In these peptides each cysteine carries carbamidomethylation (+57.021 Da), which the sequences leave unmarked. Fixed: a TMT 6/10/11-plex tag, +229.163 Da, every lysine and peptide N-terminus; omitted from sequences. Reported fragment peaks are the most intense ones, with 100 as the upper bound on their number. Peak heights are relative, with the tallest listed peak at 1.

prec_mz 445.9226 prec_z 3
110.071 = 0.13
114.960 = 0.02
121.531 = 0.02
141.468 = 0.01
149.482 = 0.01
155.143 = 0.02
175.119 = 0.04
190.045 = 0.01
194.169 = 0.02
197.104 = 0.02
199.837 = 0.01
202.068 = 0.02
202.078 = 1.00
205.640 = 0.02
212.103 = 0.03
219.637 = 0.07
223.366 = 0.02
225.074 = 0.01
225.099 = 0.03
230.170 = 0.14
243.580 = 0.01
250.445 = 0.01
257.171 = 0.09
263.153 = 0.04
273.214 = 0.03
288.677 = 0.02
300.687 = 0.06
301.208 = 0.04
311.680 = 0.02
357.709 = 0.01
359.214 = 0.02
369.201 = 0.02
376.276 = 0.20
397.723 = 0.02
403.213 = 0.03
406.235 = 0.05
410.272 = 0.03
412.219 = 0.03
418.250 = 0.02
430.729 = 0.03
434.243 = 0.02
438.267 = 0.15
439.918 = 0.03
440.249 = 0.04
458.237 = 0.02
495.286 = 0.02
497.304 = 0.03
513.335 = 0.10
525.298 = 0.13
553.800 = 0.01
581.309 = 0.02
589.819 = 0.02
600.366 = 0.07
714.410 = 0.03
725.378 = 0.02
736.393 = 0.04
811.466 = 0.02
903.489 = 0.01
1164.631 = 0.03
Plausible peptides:
* AHSPNSHK (0.99)
Chemical formula: C52[13C]8H96N16[15N]2O16; Precursor mass error: -0.1 ppm; Share of listed intensity explained: 52%; Backbone bonds with an ion: 7 of 7; Observed mass: 1334.746 Da
Peaks accounted for: 110.07 (immonium H); 197.10 (internal HS-CO); 212.10 (internal PN); 219.64 (b2²⁺); 225.10 (internal HS); 230.17 (tag ion); 257.17 (y2²⁺); 263.15 (b3²⁺); 273.21 (a1); 300.69 (y3²⁺); 301.21 (b1); 311.68 (b4²⁺); 357.71 (y4²⁺); 376.28 (y1); 397.72 (y5-NH3²⁺); 403.21 (b6-H2O²⁺); 406.24 (y5²⁺); 410.27 (a2); 412.22 (b6²⁺); 438.27 (b2); 439.92 (precursor-H2O³⁺); 440.25 (precursor-NH3³⁺); 497.30 (a3); 513.34 (y2); 525.30 (b3); 600.37 (y3); 714.41 (y4); 736.39 (b5); 811.47 (y5)

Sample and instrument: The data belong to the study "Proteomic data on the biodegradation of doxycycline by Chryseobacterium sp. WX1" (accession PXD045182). Organism: Chryseobacterium sp. P567. Cells lysed in 8 M urea/1% SDS with sonication, BCA quantified, reduced, alkylated, digested; peptides TMT-labelled, pooled, fractionated by high-pH C18 UPLC; fractions analysed on Orbitrap Exploris 480. Conditions of this sample: strain: WX1; material: cells; time: 24 h; medium: doxycycline degradation medium. The digest was prepared with trypsin. The peptide ions were fragmented by HCD; the mass spectrometer was Orbitrap Exploris 480.